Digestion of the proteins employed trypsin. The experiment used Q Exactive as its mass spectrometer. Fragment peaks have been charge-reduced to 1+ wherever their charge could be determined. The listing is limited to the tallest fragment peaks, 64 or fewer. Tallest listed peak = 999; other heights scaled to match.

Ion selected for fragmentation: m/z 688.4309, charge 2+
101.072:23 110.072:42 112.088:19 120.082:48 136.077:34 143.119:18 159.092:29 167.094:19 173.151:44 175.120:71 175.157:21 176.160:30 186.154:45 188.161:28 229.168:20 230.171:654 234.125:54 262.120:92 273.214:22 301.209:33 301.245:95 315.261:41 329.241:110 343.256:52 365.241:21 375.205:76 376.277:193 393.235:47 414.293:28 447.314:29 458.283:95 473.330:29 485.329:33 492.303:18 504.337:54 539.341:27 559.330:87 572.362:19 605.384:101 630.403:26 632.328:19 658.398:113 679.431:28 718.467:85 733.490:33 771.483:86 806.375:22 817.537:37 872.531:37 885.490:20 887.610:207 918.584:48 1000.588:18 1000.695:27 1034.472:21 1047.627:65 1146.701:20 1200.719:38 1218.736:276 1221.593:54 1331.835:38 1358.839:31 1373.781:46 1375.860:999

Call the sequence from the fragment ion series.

Given a precursor m/z of 688.4309 and a charge of 2+, the neutral mass equals 1374.847 Da.

y ladder as read from the C-terminus, with water plus a proton (19.018) as the base:
y1 376.277: +357.259 = K(+229.16)
y2 504.337: +128.060 = Q
y3 605.384: +101.047 = T
y4 718.467: +113.083 = L/I
y5 817.537: +99.070 = V
y6 918.584: +101.047 = T
y7 1047.627: +129.043 = possibly E
How far from the last y ion to MH+? 328.23 = V with the terminal +229.16

b-ion ladder, read starting at the N-terminus, from a single proton (1.007):
b1 329.241: +328.234 = V with the terminal +229.16
b2 458.283: +129.042 = possibly E
b3 559.330: +101.047 = T
b4 658.398: +99.068 = V
b5 771.483: +113.085 = L/I
b6 872.531: +101.048 = T
b7 1000.588: +128.057 = Q
Subtract the last b ion from the whole peptide (MH+, less water): 357.26 = K(+229.16)

Sequence with mass gaps: [+229.1629]-V<gap 129.042>TVLTQK[+229.1629]. Any L could be I.

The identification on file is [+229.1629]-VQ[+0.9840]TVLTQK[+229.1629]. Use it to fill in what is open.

129.042 = Q[+0.9840] (calculated 129.043)
Whole peptide: calculated 1374.849 Da, measured 1374.847.

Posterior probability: 99%
Fragment ions: {"101.072": "immonium Q", "230.171": "intact tag", "301.245": "a1", "329.241": "b1", "376.277": "y1", "458.283": "b2", "504.337": "y2", "559.330": "b3", "605.384": "y3", "630.403": "a4", "658.398": "b4", "679.431": "parent-H2O^2", "718.467": "y4", "771.483": "b5", "817.537": "y5", "872.531": "b6", "918.584": "y6", "1000.588": "b7", "1047.627": "y7", "1375.860": "parent"}